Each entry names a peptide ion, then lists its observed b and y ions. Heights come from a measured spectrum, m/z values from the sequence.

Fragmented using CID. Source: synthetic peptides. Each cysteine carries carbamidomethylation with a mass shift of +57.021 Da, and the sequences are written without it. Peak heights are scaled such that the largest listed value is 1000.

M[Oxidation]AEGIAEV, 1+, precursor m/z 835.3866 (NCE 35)
318.166 ... 30 y3
348.122 ... 80 b3
405.144 ... 70 b4
431.250 ... 10 y4
488.271 ... 50 y5
518.228 ... 430 b5
589.265 ... 420 b6
617.314 ... 170 y6
688.351 ... 10 y7
718.308 ... 1000 b7

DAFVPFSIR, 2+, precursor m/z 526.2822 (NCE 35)
187.071 ... 20 b2
310.182 ... 40 y5^2
334.140 ... 260 b3
359.716 ... 10 y6^2
433.208 ... 640 b4
619.356 ... 1000 y5
718.425 ... 180 y6
865.493 ... 80 y7

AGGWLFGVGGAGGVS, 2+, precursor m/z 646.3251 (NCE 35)
205.118 ... 13 y2
319.161 ... 26 y4
372.167 ... 52 b4
390.198 ... 13 y5
447.220 ... 39 y6
485.251 ... 325 b5
504.241 ... 870 y7
603.310 ... 91 y8
632.319 ... 416 b6
660.331 ... 429 y9
689.341 ... 39 b7
788.409 ... 1000 b8
807.400 ... 442 y10
845.430 ... 78 b9
902.452 ... 39 b10
920.484 ... 117 y11
973.489 ... 78 b11
1030.510 ... 78 b12
1087.532 ... 117 b13
1186.600 ... 78 b14

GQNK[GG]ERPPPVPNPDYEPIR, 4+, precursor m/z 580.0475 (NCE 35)
193.132 ... 20 y3^2
339.184 ... 40 y5^2
373.528 ... 20 b9^3
385.256 ... 270 y3
406.551 ... 10 b10^3
414.210 ... 20 b6^2
438.902 ... 30 b11^3
445.224 ... 700 y7^2
476.916 ... 130 b12^3
509.267 ... 20 b13^3
511.262 ... 10 b8^2
514.298 ... 110 y4
542.268 ... 190 b4
547.609 ... 270 b14^3
550.772 ... 390 y9^2
559.789 ... 40 b9^2
592.641 ... 20 y15^3
600.306 ... 40 y10^2
601.964 ... 110 b15^3
609.323 ... 1000 b10^2
644.978 ... 70 b16^3
648.833 ... 20 y11^2
657.849 ... 20 b11^2
671.311 ... 10 b5
677.362 ... 220 y5
697.359 ... 10 y12^2
711.368 ... 30 y17^3
714.871 ... 770 b12^2
745.886 ... 10 y13^2
754.054 ... 10 y18^3
763.397 ... 20 b13^2
792.389 ... 40 y6
820.911 ... 90 b14^2
827.412 ... 20 b6
889.441 ... 150 y7
902.442 ... 30 b15^2
966.964 ... 20 b16^2
1003.484 ... 10 y8

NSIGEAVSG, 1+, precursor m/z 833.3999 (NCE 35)
315.166 ... 37 b3
333.177 ... 12 y4
462.219 ... 25 y5
501.230 ... 86 b5
519.241 ... 136 y6
572.267 ... 185 b6
632.325 ... 198 y7
671.336 ... 1000 b7
719.357 ... 99 y8
758.368 ... 519 b8

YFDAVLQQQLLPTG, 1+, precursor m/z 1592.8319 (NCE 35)
837.414 ... 10 b7
965.473 ... 30 b8
1093.531 ... 40 b9
1206.615 ... 190 b10
1319.699 ... 1000 b11
1517.800 ... 40 b13

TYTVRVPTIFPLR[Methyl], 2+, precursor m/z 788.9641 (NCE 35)
265.118 ... 30 b2
366.166 ... 30 b3
399.271 ... 60 y3
429.266 ... 20 y7^2
516.298 ... 30 b9^2
546.340 ... 90 y4
556.851 ... 60 y9^2
589.832 ... 40 b10^2
606.385 ... 80 y10^2
621.336 ... 310 b5
638.358 ... 50 b11^2
656.909 ... 110 y11^2
659.424 ... 70 y5
694.900 ... 20 b12^2
720.404 ... 120 b6
738.440 ... 60 y12^2
760.472 ... 350 y6
817.457 ... 20 b7
857.524 ... 1000 y7
918.504 ... 50 b8
956.593 ... 410 y8
1031.588 ... 220 b9
1178.657 ... 600 b10
1275.710 ... 10 b11
1388.794 ... 440 b12

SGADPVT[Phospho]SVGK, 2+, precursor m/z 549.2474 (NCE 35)
204.134 ... 100 y2
216.098 ... 210 b3
286.128 ... 40 y5^2
303.203 ... 60 y3
331.125 ... 680 b4
335.662 ... 50 y6^2
384.189 ... 270 y7^2
390.235 ... 110 y4
428.178 ... 40 b5
441.702 ... 100 y8^2
477.221 ... 200 y9^2
505.731 ... 60 y10^2
527.246 ... 150 b6
571.249 ... 70 y5
670.317 ... 110 y6
708.260 ... 10 b7
767.370 ... 1000 y7
795.292 ... 30 b8
882.397 ... 430 y8
894.360 ... 50 b9
951.382 ... 40 b10
953.434 ... 40 y9

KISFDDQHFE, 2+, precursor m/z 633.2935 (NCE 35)
242.186 ... 50 b2
295.129 ... 170 y2
296.160 ... 20 b5^2
329.218 ... 20 b3
432.188 ... 110 y3
469.188 ... 10 y7^2
476.287 ... 30 b4
486.233 ... 530 b8^2
512.704 ... 10 y8^2
560.246 ... 1000 y4
569.246 ... 130 y9^2
591.314 ... 140 b5
675.273 ... 160 y5
706.341 ... 530 b6
790.300 ... 120 y6
834.399 ... 170 b7
937.369 ... 100 y7
971.458 ... 430 b8
1024.401 ... 630 y8
1118.526 ... 20 b9
1137.485 ... 240 y9

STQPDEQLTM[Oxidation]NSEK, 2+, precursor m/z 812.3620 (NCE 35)
317.146 ... 20 b3
363.187 ... 30 y3
477.230 ... 60 y4
529.225 ... 20 b5
624.266 ... 90 y5
654.293 ... 510 y11^2
658.268 ... 50 b6
718.322 ... 300 y12^2
725.313 ... 230 y6
768.846 ... 30 y13^2
786.326 ... 70 b7
838.398 ... 130 y7
899.411 ... 90 b8
966.456 ... 120 y8
1000.458 ... 30 b9
1095.499 ... 70 y9
1147.494 ... 40 b10
1210.526 ... 30 y10
1261.536 ... 30 b11
1307.578 ... 1000 y11
1348.568 ... 20 b12
1477.611 ... 30 b13

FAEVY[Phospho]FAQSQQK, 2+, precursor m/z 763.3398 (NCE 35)
219.113 ... 40 b2
275.171 ... 50 y2
348.155 ... 220 b3
403.230 ... 50 y3
447.224 ... 180 b4
490.262 ... 830 y4
540.232 ... 40 y8^2
589.766 ... 120 y9^2
618.321 ... 530 y5
654.287 ... 290 y10^2
689.358 ... 440 y6
690.253 ... 550 b5
836.426 ... 740 y7
837.322 ... 370 b6
908.359 ... 380 b7
1036.418 ... 580 b8
1079.456 ... 1000 y8
1123.450 ... 90 b9
1178.524 ... 430 y9
1251.508 ... 90 b10
1307.567 ... 30 y10
1378.604 ... 20 y11
1379.567 ... 170 b11

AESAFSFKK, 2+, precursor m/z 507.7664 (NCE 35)
147.113 ... 20 y1
201.087 ... 300 b2
275.208 ... 40 y2
288.119 ... 90 b3
328.692 ... 40 y5^2
359.156 ... 40 b4
364.211 ... 20 y6^2
407.727 ... 980 y7^2
422.276 ... 60 y3
434.714 ... 30 b8^2
472.248 ... 190 y8^2
593.257 ... 30 b6
656.377 ... 380 y5
727.414 ... 230 y6
740.325 ... 30 b7
814.446 ... 1000 y7
868.420 ... 40 b8
943.488 ... 10 y8